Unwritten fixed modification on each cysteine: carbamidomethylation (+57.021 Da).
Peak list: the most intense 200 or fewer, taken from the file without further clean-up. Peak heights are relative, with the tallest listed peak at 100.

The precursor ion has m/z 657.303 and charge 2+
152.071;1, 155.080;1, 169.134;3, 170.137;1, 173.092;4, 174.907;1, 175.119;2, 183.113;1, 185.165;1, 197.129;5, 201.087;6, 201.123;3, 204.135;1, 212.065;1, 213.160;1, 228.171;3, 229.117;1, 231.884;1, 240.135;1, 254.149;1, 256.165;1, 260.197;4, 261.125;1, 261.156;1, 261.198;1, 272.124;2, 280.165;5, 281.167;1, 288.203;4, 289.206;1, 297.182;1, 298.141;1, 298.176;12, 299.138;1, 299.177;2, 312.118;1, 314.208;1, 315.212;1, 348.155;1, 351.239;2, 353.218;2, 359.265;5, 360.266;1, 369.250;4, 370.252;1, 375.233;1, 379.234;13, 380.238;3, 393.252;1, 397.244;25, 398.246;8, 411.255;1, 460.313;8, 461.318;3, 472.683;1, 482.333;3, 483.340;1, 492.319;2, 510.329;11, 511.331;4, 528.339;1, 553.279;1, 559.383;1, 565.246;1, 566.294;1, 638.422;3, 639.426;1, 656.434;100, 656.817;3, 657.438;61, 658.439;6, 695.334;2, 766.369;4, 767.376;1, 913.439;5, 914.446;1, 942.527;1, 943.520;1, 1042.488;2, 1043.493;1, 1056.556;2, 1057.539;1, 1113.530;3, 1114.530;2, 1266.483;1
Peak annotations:
- a2, 173.092
- y1, 175.119
- b2, 201.087
- b3, 272.124
- y2, 288.203
- y2 iso1, 289.206
- y4, 566.294
- y5, 695.334
- y6, 766.369
- y6 iso1, 767.376
- y7, 913.439
- y7 iso1, 914.446
- y8, 1042.488
- y8 iso1, 1043.493
- y9, 1113.530
- y9 iso1, 1114.530
Putative IDs:
1. AEAEFAEYDLR [firm]
Mods: none; Elemental formula: C58H84N14O21; Calculated monoisotopic mass: 1312.5935 Da; Explained intensity: 11%; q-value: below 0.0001; From protein: Organic solvent tolerance-like N-terminal domain-containing protein (aq_2173, O67922); Residues: 83-93; Taxon: Aquifex aeolicus

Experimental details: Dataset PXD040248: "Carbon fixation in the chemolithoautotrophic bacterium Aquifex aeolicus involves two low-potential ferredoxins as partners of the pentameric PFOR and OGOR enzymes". Sample organism: Aquifex aeolicus. Protease used: trypsin. MS2 spectra: HCD, acquired on Q Exactive.